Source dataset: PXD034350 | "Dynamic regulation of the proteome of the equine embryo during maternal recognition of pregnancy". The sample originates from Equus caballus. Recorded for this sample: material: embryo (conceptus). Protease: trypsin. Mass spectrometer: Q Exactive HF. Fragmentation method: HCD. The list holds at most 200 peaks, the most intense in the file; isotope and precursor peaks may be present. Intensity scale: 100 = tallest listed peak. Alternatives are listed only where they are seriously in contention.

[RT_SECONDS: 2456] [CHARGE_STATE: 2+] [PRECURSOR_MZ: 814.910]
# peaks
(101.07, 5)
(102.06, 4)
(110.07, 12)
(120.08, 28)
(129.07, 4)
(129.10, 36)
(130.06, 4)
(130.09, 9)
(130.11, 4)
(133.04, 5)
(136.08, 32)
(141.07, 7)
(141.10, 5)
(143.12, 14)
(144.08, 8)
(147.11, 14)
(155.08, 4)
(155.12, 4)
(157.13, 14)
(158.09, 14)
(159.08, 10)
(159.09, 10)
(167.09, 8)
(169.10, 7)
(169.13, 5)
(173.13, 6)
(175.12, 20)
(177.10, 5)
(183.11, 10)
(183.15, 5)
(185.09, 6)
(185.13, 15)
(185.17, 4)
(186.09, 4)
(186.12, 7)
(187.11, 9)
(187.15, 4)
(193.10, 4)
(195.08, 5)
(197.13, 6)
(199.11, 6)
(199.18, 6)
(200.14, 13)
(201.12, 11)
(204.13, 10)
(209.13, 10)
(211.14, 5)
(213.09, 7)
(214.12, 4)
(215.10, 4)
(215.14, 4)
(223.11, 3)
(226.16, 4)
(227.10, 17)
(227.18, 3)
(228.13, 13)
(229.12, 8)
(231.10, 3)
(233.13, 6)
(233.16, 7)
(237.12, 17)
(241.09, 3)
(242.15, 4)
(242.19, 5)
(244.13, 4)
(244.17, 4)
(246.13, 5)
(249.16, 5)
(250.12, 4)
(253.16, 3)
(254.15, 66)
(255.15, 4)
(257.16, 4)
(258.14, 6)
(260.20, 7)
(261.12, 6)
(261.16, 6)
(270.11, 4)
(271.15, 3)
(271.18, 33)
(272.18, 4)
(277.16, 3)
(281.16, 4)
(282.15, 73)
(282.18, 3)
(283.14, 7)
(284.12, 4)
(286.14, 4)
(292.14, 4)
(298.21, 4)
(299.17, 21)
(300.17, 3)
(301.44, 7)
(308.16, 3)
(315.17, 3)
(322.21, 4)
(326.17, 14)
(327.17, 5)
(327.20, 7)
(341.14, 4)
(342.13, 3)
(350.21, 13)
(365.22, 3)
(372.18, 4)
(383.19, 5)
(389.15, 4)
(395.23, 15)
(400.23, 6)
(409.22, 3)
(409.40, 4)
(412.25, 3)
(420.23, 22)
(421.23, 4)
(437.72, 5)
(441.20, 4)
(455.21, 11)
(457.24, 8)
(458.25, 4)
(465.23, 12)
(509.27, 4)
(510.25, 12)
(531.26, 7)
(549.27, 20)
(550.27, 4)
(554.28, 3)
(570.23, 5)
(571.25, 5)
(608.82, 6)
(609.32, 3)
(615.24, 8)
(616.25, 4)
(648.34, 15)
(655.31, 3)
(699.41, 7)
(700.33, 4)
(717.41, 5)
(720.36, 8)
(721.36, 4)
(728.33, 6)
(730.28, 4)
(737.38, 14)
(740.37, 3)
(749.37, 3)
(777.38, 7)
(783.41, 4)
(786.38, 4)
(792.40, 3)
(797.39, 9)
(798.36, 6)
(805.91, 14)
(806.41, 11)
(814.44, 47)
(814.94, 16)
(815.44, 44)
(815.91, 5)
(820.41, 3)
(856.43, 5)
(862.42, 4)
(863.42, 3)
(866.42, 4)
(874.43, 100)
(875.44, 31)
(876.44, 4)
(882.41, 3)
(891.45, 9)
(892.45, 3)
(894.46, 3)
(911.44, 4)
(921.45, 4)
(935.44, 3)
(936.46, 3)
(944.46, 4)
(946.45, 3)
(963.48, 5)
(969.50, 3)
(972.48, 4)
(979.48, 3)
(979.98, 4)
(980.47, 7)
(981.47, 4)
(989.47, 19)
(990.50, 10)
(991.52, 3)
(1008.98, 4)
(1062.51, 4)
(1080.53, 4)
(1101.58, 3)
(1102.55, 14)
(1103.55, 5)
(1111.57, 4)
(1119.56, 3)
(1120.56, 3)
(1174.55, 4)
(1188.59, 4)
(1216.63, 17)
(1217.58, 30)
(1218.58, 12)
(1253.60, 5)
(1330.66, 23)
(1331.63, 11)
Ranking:
1) (+57.02)-QLLDLDPEVEC(+57.02)LK (confidence 50%)
Measured neutral mass: 1627.805 Da
Fragment annotation:
101.07: imm Q
102.06: imm E
129.10: y1-H2O+
130.09: y1-NH3+
130.11: y1-H2O+ 13C
133.04: imm C(cam)
147.11: y1+
158.09: a1+
186.09: b1+
242.19: y2-H2O+
260.20: y2+
271.18: a2+
281.16: b2-H2O+
282.15: b2-NH3+
299.17: b2+
326.17: int LDP
342.13: int DPE
389.15: int VEC(+57.02)
395.23: b3-NH3+
412.25: b3+
420.23: y3+
421.23: y3+ 13C
437.72: y7++
441.20: int DLDP
455.21: int LDPE
509.27: b4-H2O+
510.25: b4-NH3+
531.26: y4-H2O+
549.27: y4+
550.27: y4+ 13C
615.24: int PEVEC(+57.02)
616.25: int PEVEC(+57.02) 13C
648.34: y5+
728.33: int PEVEC(+57.02)L
737.38: b6-H2O+
777.38: y6+
805.91: precursor-H2O++
806.41: precursor-H2O++ 13C
874.43: y7+
875.44: y7+ 13C
876.44: y7+ 13C2
963.48: b8-H2O+
989.47: y8+
1102.55: y9+
1103.55: y9+ 13C
1330.66: y11+